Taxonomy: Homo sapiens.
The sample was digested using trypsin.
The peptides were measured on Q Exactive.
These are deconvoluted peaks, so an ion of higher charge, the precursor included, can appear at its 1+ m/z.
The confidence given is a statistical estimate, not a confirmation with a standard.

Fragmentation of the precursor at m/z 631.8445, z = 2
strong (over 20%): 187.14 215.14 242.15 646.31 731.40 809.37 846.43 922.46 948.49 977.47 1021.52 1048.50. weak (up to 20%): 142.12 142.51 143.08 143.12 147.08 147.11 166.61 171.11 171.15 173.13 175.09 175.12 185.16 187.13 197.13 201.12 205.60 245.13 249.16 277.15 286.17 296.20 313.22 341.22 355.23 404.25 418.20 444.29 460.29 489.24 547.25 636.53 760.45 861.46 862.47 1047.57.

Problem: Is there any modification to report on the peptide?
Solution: No modifications to list.

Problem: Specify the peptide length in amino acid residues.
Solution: Residue count: 11.

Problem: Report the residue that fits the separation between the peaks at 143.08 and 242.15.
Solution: The gap is 99.07, which matches valine (V), residue mass 99.07.

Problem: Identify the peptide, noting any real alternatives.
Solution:
1) AAVVLYVENER: strong

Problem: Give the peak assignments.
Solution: 809.37 = y6; 922.46 = y7; 1021.52 = y8; 242.15 = b3; 646.31 = y5; 547.25 = y4; 175.12 = y1; 341.22 = b4; 313.22 = a4; 418.20 = y3; 143.08 = b2